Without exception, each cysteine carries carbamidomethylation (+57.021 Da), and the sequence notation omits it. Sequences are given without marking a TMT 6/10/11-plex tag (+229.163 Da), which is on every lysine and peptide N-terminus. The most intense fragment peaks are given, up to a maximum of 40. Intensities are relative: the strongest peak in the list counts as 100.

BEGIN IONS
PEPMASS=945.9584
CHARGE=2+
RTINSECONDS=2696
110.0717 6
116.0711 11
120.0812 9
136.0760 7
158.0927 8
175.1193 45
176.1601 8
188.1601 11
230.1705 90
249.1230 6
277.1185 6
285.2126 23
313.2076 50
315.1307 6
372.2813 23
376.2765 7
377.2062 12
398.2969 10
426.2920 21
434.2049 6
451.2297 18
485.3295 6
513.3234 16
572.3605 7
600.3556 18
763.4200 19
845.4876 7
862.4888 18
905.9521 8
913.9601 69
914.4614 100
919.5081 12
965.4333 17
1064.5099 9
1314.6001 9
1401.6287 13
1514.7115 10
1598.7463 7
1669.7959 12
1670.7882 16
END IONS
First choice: M(+15.99)ISSYVGENAE(+14.02)FER
P(correct): 0.45
Runners-up: M(+15.99)ISSYVGE(+14.02)NAEFER [0.45]; another sequence or form [0.10]
From protein: Succinyl-CoA:3-ketoacid coenzyme A transferase 1, mitochondrial (Oxct1, Q9D0K2)
Taxon: Mus musculus
Marked peaks (best match): {"imm. F": 120.0812, "imm. Y": 136.0760, "y1-17": 158.0927, "y1": 175.1193, "whole tag": 230.1705, "int. ENA": 315.1307, "b1": 377.2062, "b2-64": 426.2920, "y3-17": 434.2049, "y3": 451.2297, "b3-64": 513.3234, "b4-64": 600.3556, "b5-64": 763.4200, "b6-64": 862.4888, "prec-64(2+)": 913.9601, "prec-64(2+) iso1": 914.4614, "b7-64": 919.5081, "y8": 965.4333, "y9": 1064.5099, "y11": 1314.6001, "y12": 1401.6287, "y13": 1514.7115}

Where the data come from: Sample: Mus musculus. Recorded for this sample: strain: C57BL/6 background; material: tibialis anterior muscle; health: mixed: healthy and Duchenne muscular dystrophy models; time: 16 weeks of age; multiplexed genotypes: wild type, mdx, mdx52 (3 mice each); fraction: IEF fraction 60. Digestion: trypsin. Spectra from Q Exactive, fragmentation method HCD.